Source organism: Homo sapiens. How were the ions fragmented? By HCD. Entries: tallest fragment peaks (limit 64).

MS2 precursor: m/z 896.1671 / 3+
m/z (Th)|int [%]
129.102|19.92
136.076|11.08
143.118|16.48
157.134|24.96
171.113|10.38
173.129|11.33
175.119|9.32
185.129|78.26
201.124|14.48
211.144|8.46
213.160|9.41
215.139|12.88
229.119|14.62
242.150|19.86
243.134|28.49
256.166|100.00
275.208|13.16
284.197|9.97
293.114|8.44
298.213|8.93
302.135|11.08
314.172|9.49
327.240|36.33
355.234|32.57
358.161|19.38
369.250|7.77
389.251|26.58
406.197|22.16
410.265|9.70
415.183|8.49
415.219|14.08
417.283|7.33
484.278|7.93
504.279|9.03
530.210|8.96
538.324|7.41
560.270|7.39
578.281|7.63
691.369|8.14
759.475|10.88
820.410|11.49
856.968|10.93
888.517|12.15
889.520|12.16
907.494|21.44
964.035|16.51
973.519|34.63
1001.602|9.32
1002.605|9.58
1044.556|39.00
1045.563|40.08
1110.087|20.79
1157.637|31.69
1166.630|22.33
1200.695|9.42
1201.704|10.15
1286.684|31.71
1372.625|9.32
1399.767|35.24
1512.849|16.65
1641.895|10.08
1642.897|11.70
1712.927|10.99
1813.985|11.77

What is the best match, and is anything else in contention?
LAAVLEYLTAEILELAGNAARDNKK
How sure: very high

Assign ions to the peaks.
y(1)-H2O at 129.102, imm Y at 136.076, int(AV-CO) at 143.118, a(2) at 157.134, int(AV) at 171.113, b(2) at 185.129, int(VL) at 213.160, int(LT) at 215.139, int(AAV) at 242.150, int(LE) at 243.134, b(3) at 256.166, y(2) at 275.208, int(AVL) at 284.197, int(EY) at 293.114, int(TAE) at 302.135, int(AEI) at 314.172, a(4) at 327.240, b(4) at 355.234, y(3) at 389.251, int(LEY) at 406.197, int(LTAE) at 415.219, y(4) at 504.279, y(16)^2 at 856.968, y(17)^2 at 907.494, y(18)^2 at 964.035, y(9) at 973.519, y(10) at 1044.556, y(19)^2 at 1045.563, y(20)^2 at 1110.087, y(11) at 1157.637, y(21)^2 at 1166.630, y(12) at 1286.684, y(13) at 1399.767, y(14) at 1512.849, y(15) at 1641.895, y(15) iso1 at 1642.897, y(16) at 1712.927, y(17) at 1813.985

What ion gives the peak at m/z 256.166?
The ion b(3) gives the peak at m/z 256.166; it corresponds to the first 3 residues (LAA), charge 1+.

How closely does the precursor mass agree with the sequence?
Theory gives m/z 896.1640; the error is then +3.5 ppm.

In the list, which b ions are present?
b2, b3 and b4.